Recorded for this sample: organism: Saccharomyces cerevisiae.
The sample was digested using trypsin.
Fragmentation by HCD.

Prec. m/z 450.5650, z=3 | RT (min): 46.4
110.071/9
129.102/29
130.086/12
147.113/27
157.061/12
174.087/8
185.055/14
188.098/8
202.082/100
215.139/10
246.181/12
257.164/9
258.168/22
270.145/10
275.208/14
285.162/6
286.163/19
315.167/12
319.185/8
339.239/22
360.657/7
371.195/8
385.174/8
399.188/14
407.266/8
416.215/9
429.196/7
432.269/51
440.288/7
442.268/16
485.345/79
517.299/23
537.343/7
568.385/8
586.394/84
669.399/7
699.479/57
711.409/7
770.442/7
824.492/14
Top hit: HQHSTELPSSVK, probability 90%
Error: -0.3 ppm | Explained intensity: 16% | Precursor neutral mass: 1348.673 Da | Stretches of unproven order: H1-E6, P8-S10
Fragment ions: [(110.071, "H immonium"), (129.102, "y_1-H2O"), (130.086, "y_1-NH3"), (147.113, "y_1"), (246.181, "y_2"), (360.657, "b_6++"), (385.174, "b_3-H2O"), (517.299, "y_5")]
Looks chimeric with: SNITPLKK, 2+, precursor 450.78. Ions: b_2 202.082, y_2 275.208, b_3 315.167, b_4 416.215, y_4 485.345, y_5 586.394, y_6 699.479